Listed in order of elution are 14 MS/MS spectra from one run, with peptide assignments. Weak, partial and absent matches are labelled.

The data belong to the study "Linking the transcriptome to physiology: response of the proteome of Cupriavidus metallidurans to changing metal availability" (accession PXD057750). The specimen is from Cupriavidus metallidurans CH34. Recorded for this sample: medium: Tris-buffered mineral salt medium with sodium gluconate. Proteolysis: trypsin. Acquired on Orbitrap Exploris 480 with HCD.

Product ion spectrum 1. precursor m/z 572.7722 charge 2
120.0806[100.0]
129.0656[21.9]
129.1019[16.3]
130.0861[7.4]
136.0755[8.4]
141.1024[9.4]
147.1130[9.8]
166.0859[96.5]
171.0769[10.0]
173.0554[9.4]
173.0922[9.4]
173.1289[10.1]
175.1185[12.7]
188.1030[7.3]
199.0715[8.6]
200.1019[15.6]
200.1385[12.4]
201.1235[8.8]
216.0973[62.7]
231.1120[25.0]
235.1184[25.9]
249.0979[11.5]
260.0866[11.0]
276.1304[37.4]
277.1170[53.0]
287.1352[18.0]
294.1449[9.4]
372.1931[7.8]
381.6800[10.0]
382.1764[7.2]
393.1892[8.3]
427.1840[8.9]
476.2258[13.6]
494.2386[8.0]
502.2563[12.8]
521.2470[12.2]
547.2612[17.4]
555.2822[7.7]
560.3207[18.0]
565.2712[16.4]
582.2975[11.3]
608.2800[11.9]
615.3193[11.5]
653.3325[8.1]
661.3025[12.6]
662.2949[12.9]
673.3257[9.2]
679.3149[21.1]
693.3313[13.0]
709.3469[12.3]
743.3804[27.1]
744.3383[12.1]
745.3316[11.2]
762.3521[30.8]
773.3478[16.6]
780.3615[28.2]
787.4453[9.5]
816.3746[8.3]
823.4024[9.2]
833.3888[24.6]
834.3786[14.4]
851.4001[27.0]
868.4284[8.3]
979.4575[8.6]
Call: TNAPHSATAQF (prob. 0.99)
Taxon: Cupriavidus metallidurans; Residues whose order the peaks leave open: T1-N2, P4-H5
Peaks accounted for: imm. F 120.0806, y1 166.0859, int(AT) 173.0922, a2 188.1030, b2-NH3 199.0715, int(AQ) 200.1019, b2 216.0973, int(PH) 235.1184, y2-NH3 277.1170, b3 287.1352, y2 294.1449, b8-H2O 2+ 381.6800, int(APHS) 393.1892, int(PHSAT) 494.2386, b5 521.2470, int(PHSATA) 565.2712, b6 608.2800, b7-H2O 661.3025, b7-NH3 662.2949, b7 679.3149, b8-H2O 762.3521, b8 780.3615, a9 823.4024, b9-H2O 833.3888, b9-NH3 834.3786, b9 851.4001, b10 979.4575

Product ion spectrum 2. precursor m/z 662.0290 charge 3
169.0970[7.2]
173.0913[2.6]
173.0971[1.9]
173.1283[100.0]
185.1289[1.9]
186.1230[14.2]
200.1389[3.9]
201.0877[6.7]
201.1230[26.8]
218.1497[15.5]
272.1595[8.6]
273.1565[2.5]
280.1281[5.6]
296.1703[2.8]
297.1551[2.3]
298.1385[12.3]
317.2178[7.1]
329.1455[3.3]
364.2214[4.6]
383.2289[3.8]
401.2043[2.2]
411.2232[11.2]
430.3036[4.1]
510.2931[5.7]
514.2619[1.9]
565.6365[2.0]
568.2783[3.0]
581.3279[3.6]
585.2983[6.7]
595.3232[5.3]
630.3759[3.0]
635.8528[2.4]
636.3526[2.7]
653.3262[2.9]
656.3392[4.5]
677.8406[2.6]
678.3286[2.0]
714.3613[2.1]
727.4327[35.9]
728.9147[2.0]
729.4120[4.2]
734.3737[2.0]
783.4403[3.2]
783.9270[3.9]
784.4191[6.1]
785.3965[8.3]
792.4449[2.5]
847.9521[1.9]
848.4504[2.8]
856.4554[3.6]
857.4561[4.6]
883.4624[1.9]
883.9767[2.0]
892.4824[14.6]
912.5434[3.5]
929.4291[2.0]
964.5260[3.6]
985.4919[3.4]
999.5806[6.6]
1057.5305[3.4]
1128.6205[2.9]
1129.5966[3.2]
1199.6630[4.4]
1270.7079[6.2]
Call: SIAEQK[Carbamidomethyl]AAESGKPAEIVAK (prob. 0.70)
Peaks accounted for: int(PA) 169.0970, int(AE-CO) 173.0913, a2 173.1283, int(IA) 185.1289, int(GK) 186.1230, y2-H2O 200.1389, int(AE) 201.0877, b2 201.1230, y2 218.1497, b3 272.1595, int(SGK) 273.1565, int(PAE-H2O) 280.1281, int(PAE) 298.1385, y3 317.2178, int(AEQ) 329.1455, y7 2+ 364.2214, b4 401.2043, int(PAEI) 411.2232, y4 430.3036, int(PAEIV) 510.2931, int(AEQK[Carbamidomethyl]) 514.2619, int(PAEIVA) 581.3279, y17 3+ 595.3232, y6 630.3759, y13 2+ 635.8528, y13 2+ isotope 636.3526, b13 2+ 677.8406, y7 727.4327, y15-H2O 2+ 783.4403, y15-NH3 2+ 783.9270, y15 2+ 792.4449, y16-H2O 2+ 847.9521, y16-NH3 2+ 848.4504, b8 856.4554, y17-H2O 2+ 883.4624, b17 2+ 883.9767, y17 2+ 892.4824, y9 912.5434, b9 985.4919, y10 999.5806, y11 1128.6205, y12 1199.6630, y13 1270.7079

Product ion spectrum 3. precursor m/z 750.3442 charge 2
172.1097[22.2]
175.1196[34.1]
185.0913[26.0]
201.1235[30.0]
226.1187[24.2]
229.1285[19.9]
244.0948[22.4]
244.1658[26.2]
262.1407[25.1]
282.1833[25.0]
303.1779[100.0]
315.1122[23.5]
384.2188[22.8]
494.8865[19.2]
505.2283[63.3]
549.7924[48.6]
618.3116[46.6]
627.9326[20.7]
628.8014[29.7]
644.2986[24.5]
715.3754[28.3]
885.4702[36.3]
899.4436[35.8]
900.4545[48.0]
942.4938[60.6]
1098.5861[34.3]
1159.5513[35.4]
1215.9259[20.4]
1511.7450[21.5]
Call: DAGPGC[Carbamidomethyl]GPAVIN[Deamidated]QDK (prob. 0.65); DAGPGC[Carbamidomethyl]GPAVINQ[Deamidated]DK (prob. 0.30)
The doubt is over which residue is modified.
Taxon: Cupriavidus metallidurans
Peaks accounted for (first sequence): int(AGP) 226.1187, b3 244.0948, y2 262.1407, int(PGC[Carbamidomethyl]) 315.1122, y4 505.2283, y5 618.3116, y12 2+ 628.8014, y8 885.4702, y9 942.4938, y11 1159.5513

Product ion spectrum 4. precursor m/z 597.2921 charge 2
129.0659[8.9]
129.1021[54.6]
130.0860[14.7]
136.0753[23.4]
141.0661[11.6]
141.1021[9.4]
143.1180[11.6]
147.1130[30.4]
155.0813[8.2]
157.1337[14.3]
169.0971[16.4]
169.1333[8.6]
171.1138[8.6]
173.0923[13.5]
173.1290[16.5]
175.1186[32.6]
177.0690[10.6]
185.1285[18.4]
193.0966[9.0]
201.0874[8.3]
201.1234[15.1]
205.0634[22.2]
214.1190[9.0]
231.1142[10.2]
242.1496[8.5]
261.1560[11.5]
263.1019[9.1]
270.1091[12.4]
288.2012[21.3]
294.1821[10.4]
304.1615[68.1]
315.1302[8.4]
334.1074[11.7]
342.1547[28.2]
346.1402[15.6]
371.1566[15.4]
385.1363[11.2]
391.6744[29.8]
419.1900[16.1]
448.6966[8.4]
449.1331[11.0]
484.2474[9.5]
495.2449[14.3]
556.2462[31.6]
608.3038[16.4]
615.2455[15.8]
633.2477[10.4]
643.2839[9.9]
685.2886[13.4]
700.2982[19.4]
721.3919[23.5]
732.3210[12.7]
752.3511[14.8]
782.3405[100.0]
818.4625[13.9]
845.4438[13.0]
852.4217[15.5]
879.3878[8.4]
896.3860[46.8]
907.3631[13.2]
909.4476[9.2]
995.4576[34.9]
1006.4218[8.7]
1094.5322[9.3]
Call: FGHMLGEQFK (prob. 0.90)
Taxon: Cupriavidus metallidurans; Residues whose order the peaks leave open: F1-G2, G6-Q8
Peaks accounted for: y1-H2O 129.1021, y1-NH3 130.0860, y1 147.1130, y2 294.1821, b3 342.1547, y8 2+ 495.2449, y5 608.3038, y6 721.3919, y7 852.4217

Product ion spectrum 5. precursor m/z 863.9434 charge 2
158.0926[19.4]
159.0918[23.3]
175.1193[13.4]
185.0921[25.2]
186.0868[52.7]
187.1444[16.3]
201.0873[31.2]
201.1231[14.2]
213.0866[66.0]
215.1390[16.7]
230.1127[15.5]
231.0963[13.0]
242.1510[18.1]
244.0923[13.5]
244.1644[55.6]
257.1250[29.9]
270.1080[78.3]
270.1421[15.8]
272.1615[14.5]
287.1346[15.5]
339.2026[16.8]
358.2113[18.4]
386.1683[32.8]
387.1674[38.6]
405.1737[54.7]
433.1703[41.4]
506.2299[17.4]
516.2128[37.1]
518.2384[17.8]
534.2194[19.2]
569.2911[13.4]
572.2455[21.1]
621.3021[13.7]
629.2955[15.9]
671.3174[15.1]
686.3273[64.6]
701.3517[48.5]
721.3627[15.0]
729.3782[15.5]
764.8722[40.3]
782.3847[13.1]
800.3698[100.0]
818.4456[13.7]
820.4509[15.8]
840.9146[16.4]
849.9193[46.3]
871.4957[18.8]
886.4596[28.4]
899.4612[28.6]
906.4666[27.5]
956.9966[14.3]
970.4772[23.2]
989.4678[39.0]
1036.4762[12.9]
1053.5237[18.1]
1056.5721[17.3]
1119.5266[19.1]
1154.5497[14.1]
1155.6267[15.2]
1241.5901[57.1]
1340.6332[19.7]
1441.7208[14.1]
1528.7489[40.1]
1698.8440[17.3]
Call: NAAEWVVAGKPLQTEN (prob. 0.85)
Taxon: Cupriavidus metallidurans; Residues whose order the peaks leave open: N1-A2, V7-A8, G9-K10, P11-N16
Peaks accounted for: a2 158.0926, imm. W 159.0918, b2 186.0868, y2-H2O 244.0923, b3 257.1250, b4 386.1683, b5 572.2455, b6 671.3174, y6 701.3517, y8 886.4596, y10 1056.5721, y11 1155.6267

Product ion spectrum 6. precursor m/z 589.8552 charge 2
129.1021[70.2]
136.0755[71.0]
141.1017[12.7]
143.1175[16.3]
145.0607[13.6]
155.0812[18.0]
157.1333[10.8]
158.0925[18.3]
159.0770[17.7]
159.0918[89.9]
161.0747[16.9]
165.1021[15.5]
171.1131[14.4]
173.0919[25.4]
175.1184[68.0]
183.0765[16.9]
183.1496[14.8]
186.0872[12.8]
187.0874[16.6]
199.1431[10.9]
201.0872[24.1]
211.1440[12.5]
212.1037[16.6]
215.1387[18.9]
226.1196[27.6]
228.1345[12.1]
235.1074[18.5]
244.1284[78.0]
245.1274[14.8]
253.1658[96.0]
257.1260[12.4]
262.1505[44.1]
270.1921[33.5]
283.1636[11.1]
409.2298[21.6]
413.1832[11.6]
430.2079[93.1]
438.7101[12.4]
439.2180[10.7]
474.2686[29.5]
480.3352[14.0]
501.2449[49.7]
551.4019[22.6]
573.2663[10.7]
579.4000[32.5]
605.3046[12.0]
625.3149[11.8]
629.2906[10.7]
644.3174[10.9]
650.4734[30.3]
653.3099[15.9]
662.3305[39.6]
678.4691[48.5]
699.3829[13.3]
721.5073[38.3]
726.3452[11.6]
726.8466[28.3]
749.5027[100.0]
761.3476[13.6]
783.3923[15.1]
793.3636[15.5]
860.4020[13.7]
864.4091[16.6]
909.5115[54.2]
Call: LRPIVVAWN[Ammonia-loss]K (prob. 0.75)
Peaks accounted for: y1-H2O 129.1021, int(VA-CO) 143.1175, imm. W 159.0918, int(VA) 171.1131, int(PI-CO) 183.1496, int(VV) 199.1431, int(PI) 211.1440, y2-H2O 226.1196, y2 244.1284, b2-NH3 253.1658, b2 270.1921, y3-NH3 413.1832, y3 430.2079, b4 480.3352, y4 501.2449, a5 551.4019, b5 579.4000, a6 650.4734, b6 678.4691, y6 699.3829, a7 721.5073, b7 749.5027, y8 909.5115

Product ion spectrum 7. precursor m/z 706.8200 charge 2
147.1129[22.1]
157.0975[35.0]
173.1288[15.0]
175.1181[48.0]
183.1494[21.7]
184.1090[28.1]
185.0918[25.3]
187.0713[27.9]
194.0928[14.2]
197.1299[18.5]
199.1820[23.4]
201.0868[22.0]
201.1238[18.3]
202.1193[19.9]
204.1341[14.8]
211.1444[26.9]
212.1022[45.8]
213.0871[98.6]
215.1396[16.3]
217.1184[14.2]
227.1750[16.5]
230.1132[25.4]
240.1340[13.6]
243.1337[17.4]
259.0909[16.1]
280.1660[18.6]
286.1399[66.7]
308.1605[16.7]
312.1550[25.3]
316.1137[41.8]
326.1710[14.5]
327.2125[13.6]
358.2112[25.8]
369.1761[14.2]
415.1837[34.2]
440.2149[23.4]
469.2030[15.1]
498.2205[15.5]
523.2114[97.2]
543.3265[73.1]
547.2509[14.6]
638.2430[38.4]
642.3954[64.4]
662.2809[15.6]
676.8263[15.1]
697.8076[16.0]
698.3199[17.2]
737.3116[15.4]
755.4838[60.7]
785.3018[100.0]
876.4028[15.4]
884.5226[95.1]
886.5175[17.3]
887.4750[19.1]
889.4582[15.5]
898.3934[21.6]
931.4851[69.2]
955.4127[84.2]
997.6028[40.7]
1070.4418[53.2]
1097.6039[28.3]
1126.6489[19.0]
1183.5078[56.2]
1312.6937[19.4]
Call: QTLN[Deamidated]GLFDGC[Carbamidomethyl]MR (prob. 0.90)
Taxon: Cupriavidus metallidurans; Residues whose order the peaks leave open: Q1-T2, G9-M11
Peaks accounted for: y1 175.1181, a2 202.1193, b2-H2O 212.1022, b2-NH3 213.0871, b2 230.1132, int(LN[Deamidated]G) 286.1399, b3-NH3 326.1710, b4-H2O 440.2149, y8-H2O 2+ 469.2030, b5-NH3 498.2205, y4 523.2114, y5 638.2430, parent-H2O 2+ 697.8076, y6 785.3018, y7 898.3934, y8 955.4127, y9 1070.4418, y10 1183.5078

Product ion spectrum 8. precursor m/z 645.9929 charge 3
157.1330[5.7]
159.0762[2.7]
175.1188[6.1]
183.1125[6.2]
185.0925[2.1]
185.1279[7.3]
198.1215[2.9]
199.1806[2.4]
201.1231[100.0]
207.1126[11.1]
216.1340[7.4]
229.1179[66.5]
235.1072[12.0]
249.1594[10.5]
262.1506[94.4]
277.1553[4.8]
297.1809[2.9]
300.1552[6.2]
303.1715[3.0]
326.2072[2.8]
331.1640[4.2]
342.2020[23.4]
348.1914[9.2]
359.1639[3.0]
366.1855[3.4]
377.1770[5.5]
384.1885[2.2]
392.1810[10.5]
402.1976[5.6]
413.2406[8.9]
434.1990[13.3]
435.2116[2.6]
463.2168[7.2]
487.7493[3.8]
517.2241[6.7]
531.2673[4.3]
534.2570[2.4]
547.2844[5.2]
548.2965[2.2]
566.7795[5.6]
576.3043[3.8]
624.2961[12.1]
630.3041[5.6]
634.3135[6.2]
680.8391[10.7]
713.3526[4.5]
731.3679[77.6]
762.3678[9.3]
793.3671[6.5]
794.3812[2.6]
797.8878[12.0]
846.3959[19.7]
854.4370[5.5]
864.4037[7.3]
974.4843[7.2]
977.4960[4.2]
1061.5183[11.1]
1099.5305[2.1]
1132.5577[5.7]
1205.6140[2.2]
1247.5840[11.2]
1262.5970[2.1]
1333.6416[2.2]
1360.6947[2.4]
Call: DLLAYLDASKDPSLGN[Deamidated]SR (prob. 0.99)
Taxon: Cupriavidus metallidurans; Residues whose order the peaks leave open: D1-L2
Peaks accounted for: int(LA-CO) 157.1330, int(AS) 159.0762, y1 175.1188, int(PS) 185.0925, int(LA) 185.1279, int(SK-H2O) 198.1215, a2 201.1231, int(AY-CO) 207.1126, int(SK) 216.1340, b2 229.1179, int(AY) 235.1072, int(YL-CO) 249.1594, y2 262.1506, int(YL) 277.1553, int(LDA) 300.1552, b3 342.2020, int(LAY) 348.1914, y3-H2O 359.1639, y7 2+ 366.1855, y3 377.1770, int(YLD) 392.1810, int(DASK) 402.1976, b4 413.2406, y4 434.1990, int(AYLD) 463.2168, y9 2+ 487.7493, y10 2+ 531.2673, y5 547.2844, y11 2+ 566.7795, b5 576.3043, y12 2+ 624.2961, y6 634.3135, y13 2+ 680.8391, y7-H2O 713.3526, y7 731.3679, y14 2+ 762.3678, y15 2+ 797.8878, y8 846.3959, y16 2+ 854.4370, y9 974.4843, y10 1061.5183, y11 1132.5577, b11 1205.6140, y12 1247.5840

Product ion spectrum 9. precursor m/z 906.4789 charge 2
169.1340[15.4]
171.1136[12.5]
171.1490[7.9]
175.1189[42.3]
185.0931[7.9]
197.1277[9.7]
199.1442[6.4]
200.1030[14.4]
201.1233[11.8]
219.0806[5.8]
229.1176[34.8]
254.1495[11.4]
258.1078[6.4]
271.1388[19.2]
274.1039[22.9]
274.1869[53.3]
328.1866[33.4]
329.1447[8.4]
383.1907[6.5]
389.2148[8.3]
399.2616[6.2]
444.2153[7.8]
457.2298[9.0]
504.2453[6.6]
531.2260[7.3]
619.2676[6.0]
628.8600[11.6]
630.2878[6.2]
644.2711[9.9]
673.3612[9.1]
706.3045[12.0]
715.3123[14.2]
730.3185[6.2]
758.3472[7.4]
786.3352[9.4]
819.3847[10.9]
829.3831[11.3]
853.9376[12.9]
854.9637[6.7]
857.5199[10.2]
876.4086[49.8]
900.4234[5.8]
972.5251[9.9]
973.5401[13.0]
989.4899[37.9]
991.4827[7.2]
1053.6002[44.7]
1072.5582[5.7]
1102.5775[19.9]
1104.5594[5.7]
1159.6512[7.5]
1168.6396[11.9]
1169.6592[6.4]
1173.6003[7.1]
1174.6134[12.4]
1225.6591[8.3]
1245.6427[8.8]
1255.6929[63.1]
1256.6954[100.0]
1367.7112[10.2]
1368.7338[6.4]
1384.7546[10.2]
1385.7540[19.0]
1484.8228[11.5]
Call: AVTGDLSDPAVLAQAIDR (prob. 0.75)
Peaks accounted for: b2 171.1136, y1 175.1189, b3-H2O 254.1495, b5 444.2153, y6 673.3612, y10 1053.6002, y11 1168.6396, y13 1368.7338

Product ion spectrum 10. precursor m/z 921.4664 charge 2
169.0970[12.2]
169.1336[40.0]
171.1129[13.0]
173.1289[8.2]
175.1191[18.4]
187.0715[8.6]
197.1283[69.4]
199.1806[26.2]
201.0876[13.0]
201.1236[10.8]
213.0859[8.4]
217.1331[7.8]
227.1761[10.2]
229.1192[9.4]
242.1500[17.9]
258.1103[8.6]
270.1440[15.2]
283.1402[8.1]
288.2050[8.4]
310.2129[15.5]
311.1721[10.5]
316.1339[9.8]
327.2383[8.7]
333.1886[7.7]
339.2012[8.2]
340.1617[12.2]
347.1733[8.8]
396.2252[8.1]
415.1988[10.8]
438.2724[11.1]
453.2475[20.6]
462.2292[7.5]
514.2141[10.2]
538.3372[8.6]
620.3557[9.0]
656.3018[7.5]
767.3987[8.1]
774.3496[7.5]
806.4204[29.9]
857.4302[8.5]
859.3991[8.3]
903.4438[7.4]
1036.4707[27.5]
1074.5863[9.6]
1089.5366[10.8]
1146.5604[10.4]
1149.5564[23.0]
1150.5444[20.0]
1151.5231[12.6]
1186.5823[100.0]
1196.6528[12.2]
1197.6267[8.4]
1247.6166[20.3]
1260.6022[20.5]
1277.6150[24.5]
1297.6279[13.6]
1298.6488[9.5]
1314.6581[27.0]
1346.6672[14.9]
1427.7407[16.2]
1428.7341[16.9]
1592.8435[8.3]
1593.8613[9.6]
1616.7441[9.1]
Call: SMPVIQPAELWQETGR (prob. 0.99)
Taxon: Cupriavidus metallidurans; Residues whose order the peaks leave open: S1-P3, A8-Q12, T14-G15
Peaks accounted for: y1 175.1191, int(PVI) 310.2129, b3 316.1339, y3 333.1886, int(IQP) 339.2012, b4 415.1988, int(PVIQ) 438.2724, y4 462.2292, b8-H2O 806.4204, y9 1089.5366, y10 1186.5823, y11-NH3 1297.6279, y11 1314.6581, y12 1427.7407, y12 isotope 1428.7341

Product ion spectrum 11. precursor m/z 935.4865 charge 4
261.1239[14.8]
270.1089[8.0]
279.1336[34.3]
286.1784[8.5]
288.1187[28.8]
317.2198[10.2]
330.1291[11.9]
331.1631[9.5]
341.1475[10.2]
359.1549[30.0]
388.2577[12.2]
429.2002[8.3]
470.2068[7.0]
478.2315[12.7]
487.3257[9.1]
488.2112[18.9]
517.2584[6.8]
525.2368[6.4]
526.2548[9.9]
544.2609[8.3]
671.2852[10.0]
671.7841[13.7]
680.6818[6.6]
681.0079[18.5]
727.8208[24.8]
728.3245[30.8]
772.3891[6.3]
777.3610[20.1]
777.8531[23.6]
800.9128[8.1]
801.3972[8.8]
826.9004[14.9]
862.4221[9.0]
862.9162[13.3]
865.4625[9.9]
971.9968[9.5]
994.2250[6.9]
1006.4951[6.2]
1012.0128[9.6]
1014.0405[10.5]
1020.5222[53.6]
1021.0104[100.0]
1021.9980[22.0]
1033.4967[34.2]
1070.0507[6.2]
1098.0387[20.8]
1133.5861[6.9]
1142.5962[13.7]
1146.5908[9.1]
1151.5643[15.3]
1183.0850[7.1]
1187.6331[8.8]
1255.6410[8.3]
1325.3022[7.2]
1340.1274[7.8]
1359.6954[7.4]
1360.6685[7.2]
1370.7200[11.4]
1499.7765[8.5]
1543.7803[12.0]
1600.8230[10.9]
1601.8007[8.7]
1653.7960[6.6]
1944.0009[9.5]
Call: TLAEEVVGSLTENIQQGQLKPGDK[Carbamidomethyl]LPTESEIMAR (prob. 0.25); TLAEEVVGSLTENIQQGQLK[Carbamidomethyl]PGDKLPTESEIMAR (prob. 0.10)
The doubt is over which residue is modified.
Peaks accounted for (first sequence): b3 286.1784, y9 2+ 517.2584, b5-H2O 526.2548, b5 544.2609, y14 2+ 800.9128, y18 2+ 1014.0405, y9 1033.4967, b20 2+ 1070.0507, y20-NH3 2+ 1133.5861, y10 1146.5908, y22 2+ 1255.6410, y24 2+ 1370.7200, y14 1600.8230

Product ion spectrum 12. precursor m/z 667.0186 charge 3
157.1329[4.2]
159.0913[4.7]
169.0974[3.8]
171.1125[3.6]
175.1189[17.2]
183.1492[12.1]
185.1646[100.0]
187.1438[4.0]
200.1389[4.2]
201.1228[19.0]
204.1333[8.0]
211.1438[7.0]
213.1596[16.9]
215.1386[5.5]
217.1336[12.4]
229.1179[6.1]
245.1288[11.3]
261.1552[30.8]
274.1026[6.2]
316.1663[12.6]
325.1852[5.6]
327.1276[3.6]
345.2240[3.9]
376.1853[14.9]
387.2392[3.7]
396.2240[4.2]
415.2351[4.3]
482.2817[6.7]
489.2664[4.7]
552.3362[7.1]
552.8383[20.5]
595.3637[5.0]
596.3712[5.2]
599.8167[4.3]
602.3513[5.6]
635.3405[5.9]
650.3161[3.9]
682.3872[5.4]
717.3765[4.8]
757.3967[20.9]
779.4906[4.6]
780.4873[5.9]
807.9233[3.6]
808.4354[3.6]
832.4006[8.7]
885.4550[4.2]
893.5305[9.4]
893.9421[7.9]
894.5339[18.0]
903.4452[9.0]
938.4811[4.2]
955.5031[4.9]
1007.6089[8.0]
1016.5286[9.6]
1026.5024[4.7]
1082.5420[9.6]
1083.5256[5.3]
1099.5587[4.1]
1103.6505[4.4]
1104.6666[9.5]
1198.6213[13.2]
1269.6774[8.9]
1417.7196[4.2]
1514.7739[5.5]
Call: LVGDTPVAVMLADDLLDGGK (prob. 0.75)
Peaks accounted for: int(VA) 171.1125, a2 185.1646, int(DL-CO) 201.1228, y2 204.1333, b2 213.1596, int(DL) 229.1179, y3 261.1552, int(GDT) 274.1026, int(MLA) 316.1663, y4 376.1853, int(AVML) 415.2351, y5 489.2664, y6 602.3513, b7 682.3872, y7 717.3765, y15 2+ 757.3967, y16 2+ 807.9233, y8 832.4006, y18 2+ 893.9421, y9 903.4452, y10 1016.5286

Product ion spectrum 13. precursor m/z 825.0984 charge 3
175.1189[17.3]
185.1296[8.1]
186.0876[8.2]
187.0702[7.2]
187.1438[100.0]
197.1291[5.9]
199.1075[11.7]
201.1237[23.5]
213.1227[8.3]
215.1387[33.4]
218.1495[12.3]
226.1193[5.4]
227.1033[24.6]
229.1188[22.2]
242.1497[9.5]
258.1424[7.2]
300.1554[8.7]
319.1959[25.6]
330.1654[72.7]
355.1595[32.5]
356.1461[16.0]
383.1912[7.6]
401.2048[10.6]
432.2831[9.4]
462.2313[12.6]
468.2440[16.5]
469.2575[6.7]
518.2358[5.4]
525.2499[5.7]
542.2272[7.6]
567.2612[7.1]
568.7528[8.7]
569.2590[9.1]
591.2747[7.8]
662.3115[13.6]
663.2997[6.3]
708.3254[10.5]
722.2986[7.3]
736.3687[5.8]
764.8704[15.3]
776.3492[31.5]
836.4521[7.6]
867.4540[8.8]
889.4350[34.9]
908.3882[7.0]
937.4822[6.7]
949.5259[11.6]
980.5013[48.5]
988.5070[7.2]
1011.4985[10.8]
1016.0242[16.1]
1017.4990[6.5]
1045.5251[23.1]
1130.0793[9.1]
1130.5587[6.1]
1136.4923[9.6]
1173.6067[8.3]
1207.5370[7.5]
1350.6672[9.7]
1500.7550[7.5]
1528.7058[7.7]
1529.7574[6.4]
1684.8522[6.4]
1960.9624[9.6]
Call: TLDLAPEEWEALRPFC[Carbamidomethyl]LITAK (prob. 0.90)
Taxon: Cupriavidus metallidurans; Residues whose order the peaks leave open: T1-L2, P6-E7, E8-R13, P14-L17, A20-K21
Peaks accounted for: int(LA) 185.1296, a2 187.1438, b2-H2O 197.1291, int(PE-CO) 199.1075, y2-NH3 201.1237, b2 215.1387, y2 218.1495, int(PE) 227.1033, int(LD) 229.1188, int(DLA) 300.1554, y3 319.1959, b3 330.1654, int(PEE) 356.1461, y4 432.2831, int(PEEW) 542.2272, y14 2+ 867.4540, y8 949.5259, y16 2+ 980.5013, y17 2+ 1016.0242, y19 2+ 1130.0793, b12-H2O 1350.6672

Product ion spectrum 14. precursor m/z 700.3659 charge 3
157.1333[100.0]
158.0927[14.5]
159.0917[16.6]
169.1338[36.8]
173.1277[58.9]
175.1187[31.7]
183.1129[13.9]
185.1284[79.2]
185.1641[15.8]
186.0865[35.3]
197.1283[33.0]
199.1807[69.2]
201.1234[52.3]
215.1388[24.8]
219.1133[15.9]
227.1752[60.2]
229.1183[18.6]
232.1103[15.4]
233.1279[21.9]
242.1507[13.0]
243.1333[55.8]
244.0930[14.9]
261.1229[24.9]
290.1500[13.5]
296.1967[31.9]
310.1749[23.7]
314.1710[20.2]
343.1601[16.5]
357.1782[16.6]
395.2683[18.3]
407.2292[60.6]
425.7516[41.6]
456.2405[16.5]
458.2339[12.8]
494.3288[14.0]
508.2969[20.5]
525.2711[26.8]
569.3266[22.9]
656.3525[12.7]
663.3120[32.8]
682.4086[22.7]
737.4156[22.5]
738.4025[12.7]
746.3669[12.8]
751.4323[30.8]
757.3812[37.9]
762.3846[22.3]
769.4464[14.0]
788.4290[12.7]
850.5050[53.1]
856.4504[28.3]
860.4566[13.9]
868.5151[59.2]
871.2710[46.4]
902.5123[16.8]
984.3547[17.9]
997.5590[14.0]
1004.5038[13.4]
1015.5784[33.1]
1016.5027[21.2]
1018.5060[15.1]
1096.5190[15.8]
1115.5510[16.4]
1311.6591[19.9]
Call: ALEFDIVPVVC[Carbamidomethyl]VGET[Dehydrated]LAER (prob. 0.20); ALEFDIVPVVC[Carbamidomethyl]VGE[Dehydrated]TLAER (prob. 0.10); ALEFDIVPVVC[Carbamidomethyl]VGETLAE[Dehydrated]R (prob. 0.05)
The doubt is over which residue is modified.
Peaks accounted for (first sequence): a2 157.1333, y1-NH3 158.0927, y1 175.1187, b2 185.1284, int(VPV) 296.1967, b3 314.1710, int(VPVV) 395.2683, y7 757.3812, b7 788.4290, y8 856.4504, y10 1115.5510, y12 1311.6591